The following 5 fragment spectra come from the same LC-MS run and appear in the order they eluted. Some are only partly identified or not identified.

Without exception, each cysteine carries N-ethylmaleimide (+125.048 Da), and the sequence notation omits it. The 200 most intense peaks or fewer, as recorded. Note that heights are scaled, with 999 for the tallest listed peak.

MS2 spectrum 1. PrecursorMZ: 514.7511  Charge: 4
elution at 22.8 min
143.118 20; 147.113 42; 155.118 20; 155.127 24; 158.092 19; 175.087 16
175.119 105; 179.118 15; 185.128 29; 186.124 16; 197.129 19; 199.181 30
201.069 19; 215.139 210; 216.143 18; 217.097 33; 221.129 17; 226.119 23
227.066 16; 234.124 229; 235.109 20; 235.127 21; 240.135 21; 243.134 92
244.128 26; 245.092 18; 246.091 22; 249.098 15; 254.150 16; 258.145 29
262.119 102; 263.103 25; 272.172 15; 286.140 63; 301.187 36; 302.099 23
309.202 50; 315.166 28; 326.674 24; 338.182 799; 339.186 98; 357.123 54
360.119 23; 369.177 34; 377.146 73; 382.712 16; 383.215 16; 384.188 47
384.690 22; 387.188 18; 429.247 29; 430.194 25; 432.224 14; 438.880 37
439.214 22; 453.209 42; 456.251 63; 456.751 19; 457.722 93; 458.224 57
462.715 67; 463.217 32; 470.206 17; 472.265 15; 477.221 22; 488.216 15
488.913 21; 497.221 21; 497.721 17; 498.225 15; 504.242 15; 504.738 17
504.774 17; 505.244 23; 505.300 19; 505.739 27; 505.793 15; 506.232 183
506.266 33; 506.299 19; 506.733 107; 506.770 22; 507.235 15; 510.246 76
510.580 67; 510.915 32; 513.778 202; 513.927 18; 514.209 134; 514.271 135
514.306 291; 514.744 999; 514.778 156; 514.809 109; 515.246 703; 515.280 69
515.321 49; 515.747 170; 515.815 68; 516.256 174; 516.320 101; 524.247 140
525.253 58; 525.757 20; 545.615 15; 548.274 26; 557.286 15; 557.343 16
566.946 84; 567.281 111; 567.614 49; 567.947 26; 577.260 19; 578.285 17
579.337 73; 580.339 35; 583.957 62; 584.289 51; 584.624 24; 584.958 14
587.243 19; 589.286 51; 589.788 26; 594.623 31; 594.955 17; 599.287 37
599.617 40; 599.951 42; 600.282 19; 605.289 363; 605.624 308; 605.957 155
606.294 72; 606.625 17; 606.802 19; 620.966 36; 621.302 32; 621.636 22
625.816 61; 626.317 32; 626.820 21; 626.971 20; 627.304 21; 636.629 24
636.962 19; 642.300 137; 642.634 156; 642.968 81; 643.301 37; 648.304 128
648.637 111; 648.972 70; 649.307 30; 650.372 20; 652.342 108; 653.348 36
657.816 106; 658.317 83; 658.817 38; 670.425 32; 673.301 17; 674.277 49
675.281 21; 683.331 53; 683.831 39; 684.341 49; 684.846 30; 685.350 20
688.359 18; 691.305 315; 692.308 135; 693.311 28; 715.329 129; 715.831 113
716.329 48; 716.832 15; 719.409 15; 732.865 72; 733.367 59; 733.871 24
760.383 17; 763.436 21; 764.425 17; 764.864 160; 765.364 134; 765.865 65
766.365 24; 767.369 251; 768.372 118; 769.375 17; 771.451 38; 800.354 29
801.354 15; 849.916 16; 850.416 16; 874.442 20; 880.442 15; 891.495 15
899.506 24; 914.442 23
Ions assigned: 605.289 -> y15+++, 605.624 -> y15+++ 13C, 215.139 -> a2, 764.864 -> y12++, 605.957 -> y15+++ 13C2, 765.364 -> y12++ 13C, 715.329 -> y11++, 648.304 -> y16+++, 715.831 -> y11++ 13C, 567.281 -> y14+++ 13C, 648.637 -> y16+++ 13C, 657.816 -> y10++, 175.119 -> y1, 243.134 -> b2, 566.946 -> y14+++, 658.317 -> y10++ 13C, 510.246 -> y12+++, 732.865 -> y12-CH4SO++, 606.294 -> y15+++ 13C3, 648.972 -> y16+++ 13C2, 510.580 -> y12+++ 13C, 765.865 -> y12++ 13C2, 286.140 -> DGI internal, 625.816 -> y10-CH4SO++, 733.367 -> y12-CH4SO++ 13C, 683.331 -> y11-CH4SO++, 589.286 -> y9++, 567.614 -> y14+++ 13C2, 716.329 -> y11++ 13C2, 683.831 -> y11-CH4SO++ 13C, 658.817 -> y10++ 13C2, 438.880 -> y10+++, 510.915 -> y12+++ 13C2, 626.317 -> y10-CH4SO++ 13C, 649.307 -> y16+++ 13C3, 589.788 -> y9++ 13C, 567.947 -> y14+++ 13C3, 733.871 -> y12-CH4SO++ 13C2, 766.365 -> y12++ 13C3, 302.099 -> EDG internal, 439.214 -> y10+++ 13C, 477.221 -> y11+++, 626.820 -> y10-CH4SO++ 13C2, 158.092 -> y1-NH3, 216.143 -> a2 13C, 383.215 -> y3, 850.416 -> y14++ 13C, 849.916 -> y14++, 716.832 -> y11++ 13C3, 504.242 -> b9++, 557.286 -> y9-CH4SO++
First choice: LEDGIVDHQERPM(ox)HAHR (very strong, 99%)
Precursor error: +2.4 ppm | Protein's organism: Drosophila melanogaster | Measured neutral mass: 2054.975 Da | Order not shown by the fragments: G4-I5, E10-H14, A15-H16

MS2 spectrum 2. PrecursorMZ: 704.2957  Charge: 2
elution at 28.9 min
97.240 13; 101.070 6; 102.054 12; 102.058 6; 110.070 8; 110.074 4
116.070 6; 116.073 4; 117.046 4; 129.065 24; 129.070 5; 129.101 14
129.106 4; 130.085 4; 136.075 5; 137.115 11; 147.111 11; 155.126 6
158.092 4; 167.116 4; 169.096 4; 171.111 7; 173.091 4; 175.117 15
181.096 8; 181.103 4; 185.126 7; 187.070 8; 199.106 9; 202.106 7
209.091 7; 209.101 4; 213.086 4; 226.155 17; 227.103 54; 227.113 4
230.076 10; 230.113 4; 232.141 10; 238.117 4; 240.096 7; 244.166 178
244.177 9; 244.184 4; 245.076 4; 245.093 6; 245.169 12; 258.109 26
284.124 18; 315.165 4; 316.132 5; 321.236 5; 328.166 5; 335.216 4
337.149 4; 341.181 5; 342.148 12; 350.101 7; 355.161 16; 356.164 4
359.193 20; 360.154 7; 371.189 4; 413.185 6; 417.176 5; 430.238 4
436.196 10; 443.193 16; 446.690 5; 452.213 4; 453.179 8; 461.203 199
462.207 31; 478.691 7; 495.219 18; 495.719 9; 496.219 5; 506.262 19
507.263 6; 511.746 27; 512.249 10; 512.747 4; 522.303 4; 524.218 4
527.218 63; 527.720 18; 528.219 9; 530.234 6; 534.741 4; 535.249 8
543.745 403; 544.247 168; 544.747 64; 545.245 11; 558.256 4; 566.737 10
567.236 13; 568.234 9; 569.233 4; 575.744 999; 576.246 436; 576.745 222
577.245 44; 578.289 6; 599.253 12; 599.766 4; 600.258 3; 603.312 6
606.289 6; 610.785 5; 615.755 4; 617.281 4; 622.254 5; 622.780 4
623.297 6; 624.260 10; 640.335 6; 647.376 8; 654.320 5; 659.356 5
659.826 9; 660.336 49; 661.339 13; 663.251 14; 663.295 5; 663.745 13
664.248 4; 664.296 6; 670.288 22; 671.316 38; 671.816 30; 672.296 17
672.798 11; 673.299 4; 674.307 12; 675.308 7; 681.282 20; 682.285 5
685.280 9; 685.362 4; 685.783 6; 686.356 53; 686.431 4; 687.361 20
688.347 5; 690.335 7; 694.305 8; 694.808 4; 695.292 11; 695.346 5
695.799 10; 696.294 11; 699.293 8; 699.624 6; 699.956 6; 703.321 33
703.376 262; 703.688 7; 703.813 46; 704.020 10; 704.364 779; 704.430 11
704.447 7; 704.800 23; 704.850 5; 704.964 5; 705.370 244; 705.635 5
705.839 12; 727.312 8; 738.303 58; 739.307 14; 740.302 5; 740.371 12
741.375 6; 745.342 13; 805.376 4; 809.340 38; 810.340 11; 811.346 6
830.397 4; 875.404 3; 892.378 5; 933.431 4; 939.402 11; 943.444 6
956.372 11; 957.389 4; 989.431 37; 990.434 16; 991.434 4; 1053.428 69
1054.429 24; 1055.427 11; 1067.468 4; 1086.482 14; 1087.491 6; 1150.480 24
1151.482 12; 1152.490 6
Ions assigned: 575.744 -> y12++, 576.246 -> y12++ 13C, 543.745 -> y12-CH4SO++, 576.745 -> y12++ 13C2, 544.247 -> y12-CH4SO++ 13C, 1053.428 -> y11, 544.747 -> y12-CH4SO++ 13C2, 527.218 -> y11++, 738.303 -> y8, 227.103 -> EP internal, 577.245 -> y12++ 13C3, 809.340 -> y9, 989.431 -> y11-CH4SO, 258.109 -> b3, 129.065 -> b2, 1150.480 -> y12, 1054.429 -> y11 13C, 670.288 -> b7, 681.282 -> y7, 527.720 -> y11++ 13C, 284.124 -> GEP internal, 495.219 -> y11-CH4SO++, 672.296 -> prec-CH4SO++, 990.434 -> y11-CH4SO 13C, 355.161 -> b4, 175.117 -> y1, 1086.482 -> y12-CH4SO, 739.307 -> y8 13C, 567.236 -> y5, 745.342 -> y9-CH4SO, 1151.482 -> y12 13C, 342.148 -> PPM(ox) internal, 599.253 -> b6, 102.054 -> immonium E, 674.307 -> y8-CH4SO, 695.292 -> prec-H2O++, 956.372 -> y10, 672.798 -> prec-CH4SO++ 13C, 810.340 -> y9 13C, 1055.427 -> y11 13C2, 545.245 -> y12-CH4SO++ 13C3, 232.141 -> y2, 695.799 -> prec-H2O++ 13C, 624.260 -> y6, 495.719 -> y11-CH4SO++ 13C, 528.219 -> y11++ 13C2, 199.106 -> EP-CO internal, 187.070 -> GE internal, 727.312 -> b8, 535.249 -> b6-CH4SO, 209.091 -> EP-H2O internal, 240.096 -> b3-H2O, 675.308 -> y8-CH4SO 13C, 478.691 -> y10++, 1087.491 -> y12-CH4SO 13C, 1152.490 -> y12 13C2, 606.289 -> b7-CH4SO, 245.093 -> PM(ox) internal, 413.185 -> PPM(ox)A internal, 811.346 -> y9 13C2, 101.070 -> a2, 892.378 -> y10-CH4SO, 446.690 -> y10-CH4SO++, 316.132 -> PM(ox)A internal, 682.285 -> y7 13C, 496.219 -> y11-CH4SO++ 13C2, 452.213 -> b5, 158.092 -> y1-NH3, 356.164 -> b4 13C, 991.434 -> y11-CH4SO 13C2, 337.149 -> b4-H2O, 617.281 -> y7-CH4SO, 230.113 -> a3, 673.299 -> prec-CH4SO++ 13C2, 600.258 -> b6 13C
First choice: AGEPPM(ox)AGGGM(ox)GMGR (weak, 50%); alternatively AGEPPM(ox)AGGGMGM(ox)GR (weak, 45%)
Same sequence; the site is what is uncertain.
Protein's organism: Drosophila melanogaster | Measured neutral mass: 1406.577 Da

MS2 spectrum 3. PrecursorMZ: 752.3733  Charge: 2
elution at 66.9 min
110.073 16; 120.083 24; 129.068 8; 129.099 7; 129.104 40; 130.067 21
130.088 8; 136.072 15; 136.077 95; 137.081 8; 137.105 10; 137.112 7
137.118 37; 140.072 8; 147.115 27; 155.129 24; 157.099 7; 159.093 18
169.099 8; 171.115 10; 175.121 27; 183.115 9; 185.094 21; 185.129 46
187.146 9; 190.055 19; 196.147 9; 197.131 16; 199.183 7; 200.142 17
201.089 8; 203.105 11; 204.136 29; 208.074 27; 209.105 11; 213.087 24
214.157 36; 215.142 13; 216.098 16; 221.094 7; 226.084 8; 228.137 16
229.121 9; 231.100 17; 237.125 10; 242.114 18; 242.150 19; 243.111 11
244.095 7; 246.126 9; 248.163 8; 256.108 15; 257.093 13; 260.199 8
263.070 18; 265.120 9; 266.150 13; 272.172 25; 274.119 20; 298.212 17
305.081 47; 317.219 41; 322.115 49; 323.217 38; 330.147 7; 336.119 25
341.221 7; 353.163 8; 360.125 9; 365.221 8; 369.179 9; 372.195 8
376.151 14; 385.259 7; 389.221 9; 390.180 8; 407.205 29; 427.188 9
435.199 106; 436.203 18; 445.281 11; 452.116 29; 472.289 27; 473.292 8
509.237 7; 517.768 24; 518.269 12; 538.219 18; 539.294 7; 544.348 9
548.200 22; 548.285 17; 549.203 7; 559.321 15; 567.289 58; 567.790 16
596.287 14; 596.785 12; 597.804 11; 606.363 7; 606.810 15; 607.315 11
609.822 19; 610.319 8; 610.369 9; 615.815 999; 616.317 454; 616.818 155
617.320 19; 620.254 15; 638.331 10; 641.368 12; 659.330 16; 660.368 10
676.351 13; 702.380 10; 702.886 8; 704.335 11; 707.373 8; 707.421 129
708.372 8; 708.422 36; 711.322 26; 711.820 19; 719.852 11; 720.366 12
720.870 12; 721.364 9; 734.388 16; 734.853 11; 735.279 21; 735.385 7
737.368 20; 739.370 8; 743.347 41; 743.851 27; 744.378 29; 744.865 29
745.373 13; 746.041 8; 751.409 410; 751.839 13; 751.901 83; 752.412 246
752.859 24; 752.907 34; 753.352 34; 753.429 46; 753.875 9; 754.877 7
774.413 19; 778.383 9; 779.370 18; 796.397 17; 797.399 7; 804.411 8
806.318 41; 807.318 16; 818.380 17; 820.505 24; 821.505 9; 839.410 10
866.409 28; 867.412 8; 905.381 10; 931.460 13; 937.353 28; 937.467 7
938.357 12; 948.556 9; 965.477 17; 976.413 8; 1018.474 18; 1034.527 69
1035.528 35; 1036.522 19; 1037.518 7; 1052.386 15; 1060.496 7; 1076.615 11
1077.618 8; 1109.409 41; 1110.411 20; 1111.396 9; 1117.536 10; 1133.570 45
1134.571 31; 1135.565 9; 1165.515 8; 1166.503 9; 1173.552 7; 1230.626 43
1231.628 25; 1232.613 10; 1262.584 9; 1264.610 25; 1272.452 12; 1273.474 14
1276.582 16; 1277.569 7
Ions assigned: 615.815 -> y12++, 616.317 -> y12++ 13C, 616.818 -> y12++ 13C2, 567.289 -> y11++, 1133.570 -> y11, 1230.626 -> y12, 129.104 -> y1-H2O, 1134.571 -> y11 13C, 866.409 -> y8, 147.115 -> y1, 1231.628 -> y12 13C, 274.119 -> b2, 737.368 -> y7, 617.320 -> y12++ 13C3, 159.093 -> immonium W, 965.477 -> y9, 659.330 -> y13++, 567.790 -> y11++ 13C, 606.810 -> y12-H2O++, 256.108 -> b2-H2O, 266.150 -> PPA internal, 607.315 -> y12-H2O++ 13C, 638.331 -> b6, 1135.565 -> y11 13C2, 246.126 -> a2, 248.163 -> y2, 353.163 -> b3-H2O, 867.412 -> y8 13C, 365.221 -> PPAV internal, 130.088 -> y1-NH3
First choice: WSPPAVEGETTTTK (very strong, 99%)
Precursor error: +4.5 ppm | Measured neutral mass: 1502.732 Da | Order not shown by the fragments: P4-A5, G8-T12

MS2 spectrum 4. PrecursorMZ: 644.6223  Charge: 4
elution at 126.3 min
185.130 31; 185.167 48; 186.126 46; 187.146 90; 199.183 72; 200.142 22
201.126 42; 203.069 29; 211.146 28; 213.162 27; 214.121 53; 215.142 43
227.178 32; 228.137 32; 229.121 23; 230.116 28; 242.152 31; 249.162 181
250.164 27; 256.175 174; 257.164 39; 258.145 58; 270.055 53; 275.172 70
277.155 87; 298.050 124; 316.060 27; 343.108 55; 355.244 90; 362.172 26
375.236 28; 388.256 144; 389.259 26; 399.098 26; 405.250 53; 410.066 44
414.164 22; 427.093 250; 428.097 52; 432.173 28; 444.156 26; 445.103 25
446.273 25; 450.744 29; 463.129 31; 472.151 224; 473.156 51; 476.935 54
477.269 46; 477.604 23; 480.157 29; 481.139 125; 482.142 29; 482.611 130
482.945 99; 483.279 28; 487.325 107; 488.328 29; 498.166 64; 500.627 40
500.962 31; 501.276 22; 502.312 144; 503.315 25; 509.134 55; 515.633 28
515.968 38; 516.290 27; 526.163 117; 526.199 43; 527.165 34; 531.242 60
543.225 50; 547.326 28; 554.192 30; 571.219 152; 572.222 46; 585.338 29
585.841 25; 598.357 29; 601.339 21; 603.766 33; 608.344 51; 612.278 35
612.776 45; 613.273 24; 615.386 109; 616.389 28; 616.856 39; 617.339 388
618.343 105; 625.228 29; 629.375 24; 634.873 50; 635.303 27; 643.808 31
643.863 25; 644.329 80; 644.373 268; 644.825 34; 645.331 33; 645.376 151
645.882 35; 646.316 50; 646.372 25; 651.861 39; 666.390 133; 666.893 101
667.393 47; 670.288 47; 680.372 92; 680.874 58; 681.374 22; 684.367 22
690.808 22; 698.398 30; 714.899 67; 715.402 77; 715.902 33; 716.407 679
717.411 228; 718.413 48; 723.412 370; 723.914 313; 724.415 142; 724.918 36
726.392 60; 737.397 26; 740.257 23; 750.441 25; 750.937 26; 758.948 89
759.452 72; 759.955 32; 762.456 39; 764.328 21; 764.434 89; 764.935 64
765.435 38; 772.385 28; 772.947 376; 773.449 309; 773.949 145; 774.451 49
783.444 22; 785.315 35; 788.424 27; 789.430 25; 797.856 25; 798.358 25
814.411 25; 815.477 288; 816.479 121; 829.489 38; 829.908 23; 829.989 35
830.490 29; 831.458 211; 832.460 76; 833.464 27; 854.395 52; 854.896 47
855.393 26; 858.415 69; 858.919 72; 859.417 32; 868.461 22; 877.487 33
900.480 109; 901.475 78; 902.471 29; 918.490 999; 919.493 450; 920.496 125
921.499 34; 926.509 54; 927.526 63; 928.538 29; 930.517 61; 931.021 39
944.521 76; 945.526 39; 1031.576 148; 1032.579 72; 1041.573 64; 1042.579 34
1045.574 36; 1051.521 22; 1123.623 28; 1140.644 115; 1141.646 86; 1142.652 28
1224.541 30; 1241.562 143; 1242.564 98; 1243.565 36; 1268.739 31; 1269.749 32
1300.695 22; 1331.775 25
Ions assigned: 918.490 -> y8, 919.493 -> y8 13C, 772.947 -> b13++, 723.412 -> b12++, 723.914 -> b12++ 13C, 773.449 -> b13++ 13C, 831.458 -> y7, 249.162 -> a2, 1031.576 -> y9, 773.949 -> b13++ 13C2, 388.256 -> y3, 724.415 -> b12++ 13C2, 666.390 -> b11++, 482.611 -> b12+++, 920.496 -> y8 13C2, 900.480 -> y8-H2O, 615.386 -> b5, 487.325 -> y4, 666.893 -> b11++ 13C, 482.945 -> b12+++ 13C, 764.434 -> b13-NH3++, 277.155 -> b2, 901.475 -> y8-H2O 13C, 715.402 -> b12-NH3++ 13C, 832.460 -> y7 13C, 1032.579 -> y9 13C, 275.172 -> y2, 714.899 -> b12-NH3++, 764.935 -> b13-NH3++ 13C, 930.517 -> b16++, 258.145 -> y2-NH3, 214.121 -> NV internal, 405.250 -> b3, 608.344 -> b10-NH3++, 774.451 -> b13++ 13C3, 185.167 -> VI-CO internal, 667.393 -> b11++ 13C2, 186.126 -> NV-CO internal, 201.126 -> IS internal, 616.856 -> b10++, 762.456 -> b6, 257.164 -> y2-H2O, 931.021 -> b16++ 13C, 829.489 -> b14++, 515.968 -> b13+++ 13C, 765.435 -> b13-NH3++ 13C2, 724.918 -> b12++ 13C3, 829.989 -> b14++ 13C, 921.499 -> y8 13C3, 715.902 -> b12-NH3++ 13C2, 877.487 -> b7, 228.137 -> LN internal, 242.152 -> LQ internal, 450.744 -> y8-H2O++, 598.357 -> b5-NH3, 488.328 -> y4 13C, 902.471 -> y8-H2O 13C2, 203.069 -> SD internal, 830.490 -> b14++ 13C2, 616.389 -> b5 13C, 483.279 -> b12+++ 13C2, 230.116 -> TQ internal, 432.173 -> SDTQ internal, 211.146 -> PL internal, 515.633 -> b13+++, 833.464 -> y7 13C2, 213.162 -> VI internal, 250.164 -> a2 13C, 516.290 -> y9++, 389.259 -> y3 13C, 1331.775 -> b11, 601.339 -> PLFDK internal
First choice: YIKPLFDKLNVNVISDTQVLQK (very strong, 99%)
Precursor error: +7.0 ppm | Protein's organism: Drosophila melanogaster | Measured neutral mass: 2574.460 Da | Order not shown by the fragments: Y1-I2, P4-L5, K8-N10, T17-Q18, Q21-K22

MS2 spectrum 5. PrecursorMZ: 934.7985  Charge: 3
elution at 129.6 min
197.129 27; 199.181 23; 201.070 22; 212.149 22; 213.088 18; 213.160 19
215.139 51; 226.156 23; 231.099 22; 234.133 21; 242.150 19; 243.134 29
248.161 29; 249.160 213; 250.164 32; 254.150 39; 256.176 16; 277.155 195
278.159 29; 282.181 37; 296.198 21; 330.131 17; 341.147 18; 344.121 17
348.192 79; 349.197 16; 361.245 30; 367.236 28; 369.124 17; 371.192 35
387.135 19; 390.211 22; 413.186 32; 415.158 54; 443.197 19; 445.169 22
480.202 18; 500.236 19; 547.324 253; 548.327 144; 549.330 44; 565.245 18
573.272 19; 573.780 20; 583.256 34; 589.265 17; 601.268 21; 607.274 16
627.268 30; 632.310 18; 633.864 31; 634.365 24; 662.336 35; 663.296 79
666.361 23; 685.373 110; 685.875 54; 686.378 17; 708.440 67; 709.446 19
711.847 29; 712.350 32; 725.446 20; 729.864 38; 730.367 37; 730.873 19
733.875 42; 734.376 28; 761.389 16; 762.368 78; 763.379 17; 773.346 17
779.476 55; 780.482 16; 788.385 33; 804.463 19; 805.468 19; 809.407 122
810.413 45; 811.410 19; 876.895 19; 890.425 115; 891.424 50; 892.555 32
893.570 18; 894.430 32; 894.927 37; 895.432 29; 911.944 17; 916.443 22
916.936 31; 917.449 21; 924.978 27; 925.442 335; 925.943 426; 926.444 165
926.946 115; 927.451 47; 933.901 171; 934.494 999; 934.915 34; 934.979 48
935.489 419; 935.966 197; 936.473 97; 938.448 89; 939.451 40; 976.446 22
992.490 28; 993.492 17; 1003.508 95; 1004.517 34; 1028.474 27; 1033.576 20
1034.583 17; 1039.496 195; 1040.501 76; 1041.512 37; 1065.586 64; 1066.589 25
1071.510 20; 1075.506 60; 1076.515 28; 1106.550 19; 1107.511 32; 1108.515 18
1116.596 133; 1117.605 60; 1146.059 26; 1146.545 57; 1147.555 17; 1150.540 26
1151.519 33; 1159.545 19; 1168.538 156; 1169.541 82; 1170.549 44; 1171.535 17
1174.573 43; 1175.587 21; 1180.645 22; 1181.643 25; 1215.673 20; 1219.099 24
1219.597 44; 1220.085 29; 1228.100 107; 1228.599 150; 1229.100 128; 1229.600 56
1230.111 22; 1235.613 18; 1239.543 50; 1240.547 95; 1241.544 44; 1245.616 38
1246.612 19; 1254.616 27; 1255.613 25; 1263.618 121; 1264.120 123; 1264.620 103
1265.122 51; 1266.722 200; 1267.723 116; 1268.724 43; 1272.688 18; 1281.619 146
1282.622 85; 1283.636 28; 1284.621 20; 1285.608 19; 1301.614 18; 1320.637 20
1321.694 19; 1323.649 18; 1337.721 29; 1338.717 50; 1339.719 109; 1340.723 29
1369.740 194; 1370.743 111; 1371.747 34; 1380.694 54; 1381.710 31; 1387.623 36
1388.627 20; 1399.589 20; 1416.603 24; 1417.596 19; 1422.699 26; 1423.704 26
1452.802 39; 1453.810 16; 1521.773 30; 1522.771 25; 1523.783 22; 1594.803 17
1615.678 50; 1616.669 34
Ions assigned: 249.160 -> a2, 277.155 -> b2, 1039.496 -> y9, 1168.538 -> y10, 1228.599 -> y22++ 13C, 1281.619 -> y11, 1229.100 -> y22++ 13C2, 1264.120 -> y23++ 13C, 809.407 -> y7, 1263.618 -> y23++, 1228.100 -> y22++, 1264.620 -> y23++ 13C2, 938.448 -> y8, 1282.622 -> y11 13C, 1169.541 -> y10 13C, 348.192 -> b3, 1040.501 -> y9 13C, 1229.600 -> y22++ 13C3, 1380.694 -> y12, 1265.122 -> y23++ 13C3, 810.413 -> y7 13C, 1219.597 -> y22-NH3++, 1170.549 -> y10 13C2, 939.451 -> y8 13C, 282.181 -> IAP internal, 1041.512 -> y9 13C2, 662.336 -> y6, 1151.519 -> y10-NH3, 250.164 -> a2 13C, 712.350 -> b13++ 13C, 361.245 -> y3, 1521.773 -> b14, 278.159 -> b2 13C, 711.847 -> b13++, 248.161 -> y2, 1283.636 -> y11 13C2, 1254.616 -> y23-H2O++, 1422.699 -> b13, 1423.704 -> b13 13C, 1522.771 -> b14 13C, 1219.099 -> y22-H2O++, 1523.783 -> b14 13C2, 811.410 -> y7 13C2, 632.310 -> y11-H2O++, 330.131 -> VDD internal, 349.197 -> b3 13C, 761.389 -> b14++
First choice: YIAPSGNYKVDDVVLETEFDGEITK (strong, 90%)
Precursor error: +3.2 ppm | Protein's organism: Drosophila melanogaster | Measured neutral mass: 2801.374 Da | Order not shown by the fragments: Y1-I2, P4-V13, D20-E22, T24-K25

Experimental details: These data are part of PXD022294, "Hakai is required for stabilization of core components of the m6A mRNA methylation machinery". Sample: Drosophila melanogaster. The sample: strain: S2R+; material: cells; silac mix: Hakai knockdown (heavy) vs lacZ control knockdown (light), forward. The proteins were cleaved with trypsin. The instrument was Q Exactive Plus, and the fragmentation method was HCD.